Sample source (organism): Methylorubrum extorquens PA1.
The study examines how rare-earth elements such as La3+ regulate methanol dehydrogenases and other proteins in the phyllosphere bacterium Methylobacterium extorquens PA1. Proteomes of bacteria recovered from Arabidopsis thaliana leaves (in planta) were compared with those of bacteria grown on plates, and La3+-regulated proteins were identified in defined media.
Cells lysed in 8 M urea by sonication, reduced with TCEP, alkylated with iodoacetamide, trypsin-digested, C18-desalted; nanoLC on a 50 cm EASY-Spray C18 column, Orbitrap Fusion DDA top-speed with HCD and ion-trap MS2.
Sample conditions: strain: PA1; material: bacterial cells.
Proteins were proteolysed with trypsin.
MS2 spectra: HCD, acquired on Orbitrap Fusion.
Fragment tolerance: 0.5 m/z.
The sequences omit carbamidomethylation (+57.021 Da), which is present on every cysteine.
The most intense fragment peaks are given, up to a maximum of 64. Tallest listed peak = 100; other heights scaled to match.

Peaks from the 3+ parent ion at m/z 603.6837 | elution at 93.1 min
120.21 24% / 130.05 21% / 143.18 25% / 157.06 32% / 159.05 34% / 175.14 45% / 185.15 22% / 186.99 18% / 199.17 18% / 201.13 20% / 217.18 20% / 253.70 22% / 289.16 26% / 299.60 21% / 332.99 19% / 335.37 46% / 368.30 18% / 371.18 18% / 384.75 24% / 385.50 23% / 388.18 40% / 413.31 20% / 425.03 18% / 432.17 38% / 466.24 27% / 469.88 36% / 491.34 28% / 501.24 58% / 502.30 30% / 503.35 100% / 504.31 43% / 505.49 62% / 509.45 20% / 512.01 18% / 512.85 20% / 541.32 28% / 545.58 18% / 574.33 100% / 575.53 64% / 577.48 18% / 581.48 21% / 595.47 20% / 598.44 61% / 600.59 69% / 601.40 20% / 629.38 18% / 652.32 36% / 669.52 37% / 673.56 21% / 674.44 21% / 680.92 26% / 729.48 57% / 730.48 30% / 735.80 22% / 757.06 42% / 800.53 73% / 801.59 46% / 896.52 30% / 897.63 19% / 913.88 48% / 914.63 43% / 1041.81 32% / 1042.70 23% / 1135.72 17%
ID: [+43.0058]-KGAALNAVQIAEVLVNR
Conf.: likely, 70%
Next best: K[+43.0058]GAALNAVQIAEVLVNR - unlikely, 10%
Localization is not certain.
Measured neutral mass: 1808.029 Da
Fragment annotation under the best match: y1 at 175.14, y2 at 289.16, y3 at 388.18, y4 at 501.24, y5 at 600.59, y6 at 729.48, y7 at 800.53, y9 at 1041.81, b4 at 371.18, b6 at 598.44, b7 at 669.52, b7 2+ at 335.37, b8 2+ at 384.75, b9 at 896.52, b10 2+ at 505.49, a2 at 201.13, y5 isotope at 601.40, y6 isotope at 730.48, y7 isotope at 801.59, b9 isotope at 897.63, y9 isotope at 1042.70